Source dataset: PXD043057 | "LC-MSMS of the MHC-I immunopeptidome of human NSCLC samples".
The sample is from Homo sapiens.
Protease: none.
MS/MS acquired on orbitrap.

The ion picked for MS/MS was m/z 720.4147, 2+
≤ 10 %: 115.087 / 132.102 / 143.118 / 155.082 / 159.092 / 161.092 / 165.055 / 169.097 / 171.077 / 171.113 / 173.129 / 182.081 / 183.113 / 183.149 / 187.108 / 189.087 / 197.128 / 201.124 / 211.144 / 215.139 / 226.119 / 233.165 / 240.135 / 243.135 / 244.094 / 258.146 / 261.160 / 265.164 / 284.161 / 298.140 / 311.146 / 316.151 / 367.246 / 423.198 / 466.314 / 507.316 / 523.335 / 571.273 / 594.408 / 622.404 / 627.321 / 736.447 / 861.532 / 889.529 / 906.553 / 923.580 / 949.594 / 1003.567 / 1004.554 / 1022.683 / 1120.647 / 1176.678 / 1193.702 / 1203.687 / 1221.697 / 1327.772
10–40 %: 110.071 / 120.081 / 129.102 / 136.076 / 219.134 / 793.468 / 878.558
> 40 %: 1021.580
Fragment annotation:
y1 +L 132.102
y2 +S 219.134
b3 +RPL 367.246
b4 +V 466.314
b5 +G 523.335
b6 +V 622.404
b7 +N 736.447
b8 +G 793.468
b9 +L 906.553
b10 +D 1021.580
b11 +V 1120.647
b12 +T 1221.697
y2-H2O 201.124
b9-NH3 889.529
b10-H2O 1003.567
b10-NH3 1004.554
b12-H2O 1203.687
a6 594.408
a9 878.558
a12 1193.702
internal GL-CO 143.118
internal TS-CO 161.092
internal TS-H2O 171.077
internal GL 171.113
internal PL-CO 183.149
internal TS 189.087
internal PL 211.144
internal DVT-H2O 298.140
internal DVT 316.151
Likeliest peptide: RPLVGVNGLDVTSL (high)
Modifications: none; Precursor mass error: +0.3 ppm; Share of listed intensity explained: 55%; Protein: Filamin-A (FLNA, P21333); Location: 1775-1788; Taxon: Homo sapiens; Measured neutral mass: 1438.815 Da